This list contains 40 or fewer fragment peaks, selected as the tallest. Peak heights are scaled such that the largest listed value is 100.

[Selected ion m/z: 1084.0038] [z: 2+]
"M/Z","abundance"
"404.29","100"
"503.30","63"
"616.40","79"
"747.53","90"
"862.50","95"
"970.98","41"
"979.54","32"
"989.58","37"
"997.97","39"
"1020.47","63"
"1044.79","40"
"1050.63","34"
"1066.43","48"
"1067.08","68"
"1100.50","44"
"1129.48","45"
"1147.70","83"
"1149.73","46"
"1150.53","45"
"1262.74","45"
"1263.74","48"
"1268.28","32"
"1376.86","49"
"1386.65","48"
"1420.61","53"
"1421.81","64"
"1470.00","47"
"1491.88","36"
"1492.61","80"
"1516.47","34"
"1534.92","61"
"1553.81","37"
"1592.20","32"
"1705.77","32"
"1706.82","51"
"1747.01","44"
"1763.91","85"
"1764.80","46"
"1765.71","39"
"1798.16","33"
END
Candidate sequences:
- TAAFADVDNDGDLDMLVTQR - very high, 99%
Formula: C90H143N25O35S; Monoisotopic mass: 2165.9899 Da; Mass error: +1.4 ppm; Precursor neutral mass: 2165.993 Da; Order not fixed by the main ion series: T1-A2, A3-A5, D6-V7, G11-L13, T18-R20
Fragment ions: y3+ 404.29, y4+ 503.30, y5+ 616.40, y6+ 747.53, y7+ 862.50, y18++ 997.97, b10+ 1020.47, y10+ 1147.70, y11+ 1262.74, y12+ 1376.86, b14+ 1420.61, y13+ 1491.88, y15+ 1705.77, b17+ 1763.91, b17+ M+1 1764.80

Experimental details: Species listed for the study: Bathymodiolus thermophilus and Bathymodiolus azoricus. Proteolytic enzyme: trypsin. Fragments were measured at unit resolution, so match them within 0.5 m/z.